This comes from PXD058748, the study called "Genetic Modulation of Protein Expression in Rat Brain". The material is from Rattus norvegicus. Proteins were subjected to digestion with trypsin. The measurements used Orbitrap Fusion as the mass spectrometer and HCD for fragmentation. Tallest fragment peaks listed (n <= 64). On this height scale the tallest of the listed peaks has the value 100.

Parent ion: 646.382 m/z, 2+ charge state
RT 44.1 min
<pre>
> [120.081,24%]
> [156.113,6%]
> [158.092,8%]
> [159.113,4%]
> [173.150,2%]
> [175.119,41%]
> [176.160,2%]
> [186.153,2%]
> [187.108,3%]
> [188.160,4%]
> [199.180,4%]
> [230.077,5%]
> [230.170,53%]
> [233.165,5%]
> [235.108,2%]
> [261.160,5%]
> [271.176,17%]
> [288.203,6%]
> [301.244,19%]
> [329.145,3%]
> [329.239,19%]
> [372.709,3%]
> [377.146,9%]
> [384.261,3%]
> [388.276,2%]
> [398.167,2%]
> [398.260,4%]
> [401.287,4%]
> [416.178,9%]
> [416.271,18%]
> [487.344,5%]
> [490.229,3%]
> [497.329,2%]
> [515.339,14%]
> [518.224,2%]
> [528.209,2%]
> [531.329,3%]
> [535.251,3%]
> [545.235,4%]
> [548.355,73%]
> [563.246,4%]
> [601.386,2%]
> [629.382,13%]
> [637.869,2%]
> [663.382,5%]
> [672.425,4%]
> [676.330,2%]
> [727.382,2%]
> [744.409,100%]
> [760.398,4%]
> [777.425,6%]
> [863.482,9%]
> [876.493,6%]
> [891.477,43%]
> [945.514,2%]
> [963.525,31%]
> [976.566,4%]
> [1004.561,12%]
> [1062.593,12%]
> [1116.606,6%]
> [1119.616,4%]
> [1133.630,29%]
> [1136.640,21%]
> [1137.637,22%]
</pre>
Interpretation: [TMT6plex]-VSVNDFIIR
Certainty: very strong, 99%
PTMs: a TMT 6/10/11-plex tag on the N-terminus; Formula: C56[13C]4H99N14[15N]O16; Monoisotopic mass: 1290.7499 Da; Explained intensity: 81%; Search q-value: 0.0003; Neutral mass: 1290.749 Da
Explained peaks: imm F at 120.081, y1-NH3 at 158.092, int. SV-CO at 159.113, y1 at 175.119, int. SV at 187.108, int. ND at 230.077, cleaved tag at 230.170, int. FI-CO at 233.165, int. FI at 261.160, y2-NH3 at 271.176, y2 at 288.203, a1 at 301.244, int. VND at 329.145, b1 at 329.239, int. NDF at 377.146, y3-NH3 at 384.261, a2 at 388.276, b2-H2O at 398.260, y3 at 401.287, int. SVND at 416.178, b2 at 416.271, a3 at 487.344, int. NDFI at 490.229, b3-H2O at 497.329, b3 at 515.339, y4-NH3 at 531.329, y4 at 548.355, a4 at 601.386, b4 at 629.382, precursor-NH3 2+ at 637.869, y5 at 663.382, b5-NH3 at 727.382, b5 at 744.409, y6-NH3 at 760.398, y6 at 777.425, a6 at 863.482, y7 at 876.493, b6 at 891.477, y8-H2O at 945.514, y8 at 963.525, a7 at 976.566, b7 at 1004.561